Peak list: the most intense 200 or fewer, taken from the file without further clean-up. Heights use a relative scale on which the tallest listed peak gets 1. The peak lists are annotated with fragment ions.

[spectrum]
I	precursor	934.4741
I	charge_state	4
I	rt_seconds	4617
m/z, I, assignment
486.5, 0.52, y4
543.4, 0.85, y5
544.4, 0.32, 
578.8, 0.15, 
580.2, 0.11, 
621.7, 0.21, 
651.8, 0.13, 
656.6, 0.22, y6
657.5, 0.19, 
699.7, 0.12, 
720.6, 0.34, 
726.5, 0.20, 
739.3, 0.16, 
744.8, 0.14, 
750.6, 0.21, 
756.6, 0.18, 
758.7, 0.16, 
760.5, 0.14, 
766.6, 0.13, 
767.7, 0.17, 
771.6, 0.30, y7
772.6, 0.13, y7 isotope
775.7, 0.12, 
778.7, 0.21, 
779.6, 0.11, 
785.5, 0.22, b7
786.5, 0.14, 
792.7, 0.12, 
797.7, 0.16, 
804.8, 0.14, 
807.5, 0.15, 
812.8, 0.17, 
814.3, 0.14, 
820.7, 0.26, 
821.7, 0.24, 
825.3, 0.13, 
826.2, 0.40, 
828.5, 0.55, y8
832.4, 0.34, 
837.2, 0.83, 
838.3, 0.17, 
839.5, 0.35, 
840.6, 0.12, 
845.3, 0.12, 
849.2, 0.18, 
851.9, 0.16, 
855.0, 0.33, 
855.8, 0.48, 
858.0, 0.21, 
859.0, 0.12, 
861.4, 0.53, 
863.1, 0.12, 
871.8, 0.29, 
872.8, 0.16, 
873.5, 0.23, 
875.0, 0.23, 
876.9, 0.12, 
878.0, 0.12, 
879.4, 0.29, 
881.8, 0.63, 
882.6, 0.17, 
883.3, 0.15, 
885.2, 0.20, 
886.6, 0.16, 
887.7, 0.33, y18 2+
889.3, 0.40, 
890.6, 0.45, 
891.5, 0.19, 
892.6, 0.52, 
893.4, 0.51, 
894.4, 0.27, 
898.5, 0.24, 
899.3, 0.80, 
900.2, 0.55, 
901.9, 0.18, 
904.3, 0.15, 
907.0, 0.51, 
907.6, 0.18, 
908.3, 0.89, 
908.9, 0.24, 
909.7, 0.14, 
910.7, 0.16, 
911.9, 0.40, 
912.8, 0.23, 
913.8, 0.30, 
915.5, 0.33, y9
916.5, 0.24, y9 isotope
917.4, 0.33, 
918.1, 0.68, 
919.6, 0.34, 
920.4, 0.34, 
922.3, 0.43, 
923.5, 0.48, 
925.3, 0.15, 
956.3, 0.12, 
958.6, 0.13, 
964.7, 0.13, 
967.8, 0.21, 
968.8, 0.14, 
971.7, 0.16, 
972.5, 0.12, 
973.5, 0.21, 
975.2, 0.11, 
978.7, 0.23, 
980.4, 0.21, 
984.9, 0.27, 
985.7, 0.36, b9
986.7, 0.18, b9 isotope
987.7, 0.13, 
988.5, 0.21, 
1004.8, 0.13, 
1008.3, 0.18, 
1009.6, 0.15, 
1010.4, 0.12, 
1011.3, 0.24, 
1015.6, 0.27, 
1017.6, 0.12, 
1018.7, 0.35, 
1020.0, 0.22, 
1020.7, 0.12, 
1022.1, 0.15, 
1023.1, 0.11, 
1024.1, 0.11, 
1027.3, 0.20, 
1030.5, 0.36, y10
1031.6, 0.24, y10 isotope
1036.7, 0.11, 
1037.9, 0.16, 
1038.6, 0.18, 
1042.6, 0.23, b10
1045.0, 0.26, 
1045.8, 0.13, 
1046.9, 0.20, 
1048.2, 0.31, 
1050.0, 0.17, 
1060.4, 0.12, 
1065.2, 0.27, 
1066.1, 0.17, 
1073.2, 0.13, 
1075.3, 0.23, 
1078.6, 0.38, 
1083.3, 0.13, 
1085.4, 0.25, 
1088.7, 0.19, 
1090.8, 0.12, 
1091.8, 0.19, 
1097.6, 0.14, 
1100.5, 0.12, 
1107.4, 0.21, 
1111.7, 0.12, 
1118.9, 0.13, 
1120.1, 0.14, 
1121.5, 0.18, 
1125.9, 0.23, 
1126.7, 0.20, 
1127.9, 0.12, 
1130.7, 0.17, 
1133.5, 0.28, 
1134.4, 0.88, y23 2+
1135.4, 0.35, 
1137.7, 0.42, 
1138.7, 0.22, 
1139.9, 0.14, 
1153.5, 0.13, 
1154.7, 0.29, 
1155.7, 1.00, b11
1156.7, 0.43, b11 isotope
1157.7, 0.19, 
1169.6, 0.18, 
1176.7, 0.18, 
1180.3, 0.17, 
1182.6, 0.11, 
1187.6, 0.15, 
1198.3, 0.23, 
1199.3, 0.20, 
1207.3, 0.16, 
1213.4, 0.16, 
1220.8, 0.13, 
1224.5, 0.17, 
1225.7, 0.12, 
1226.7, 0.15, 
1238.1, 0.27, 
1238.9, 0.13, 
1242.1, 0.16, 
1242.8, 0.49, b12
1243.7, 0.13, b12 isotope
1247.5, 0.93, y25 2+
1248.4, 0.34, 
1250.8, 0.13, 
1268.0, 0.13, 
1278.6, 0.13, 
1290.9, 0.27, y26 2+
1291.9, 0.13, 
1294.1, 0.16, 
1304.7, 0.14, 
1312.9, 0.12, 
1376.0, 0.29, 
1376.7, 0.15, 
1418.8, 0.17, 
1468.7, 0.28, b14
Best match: ETEALLQSIGISPEPPLVSTPSDAGSQDSGDLGPLTR
Probability: 99%
Modified residues: none
Formula: C159H260N42O61
Calculated mass: 3733.8534 Da
Precursor error: +3.7 ppm
Explained intensity: 19%
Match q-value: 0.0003
Source protein: Cytoplasmic dynein 1 intermediate chain 1 (Dync1i1, Q3TYJ3)
Residues: 58-94
Measured neutral mass: 3733.867 Da
Order taken from the database: E1-Q7, S8-I9, P13-E14, P15-S19, T20-Q27, P34-R37

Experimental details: organism=Mus musculus. Part of a tissue atlas of mouse protein expression and phosphorylation across nine tissues. These runs hold brain protein expression profiled by GeLC-MS, with 12 gel slices, and testis phosphoproteome profiled by SCX fractionation and IMAC enrichment, with 12 fractions each injected twice. Conditions of this sample: run type: fraction series; material: brain; extract: whole proteome, in-gel tryptic digest; fraction: 6. The proteins had been digested by trypsin. Measured on LTQ Orbitrap (CID). MS2 resolution: low (0.5 m/z tolerance).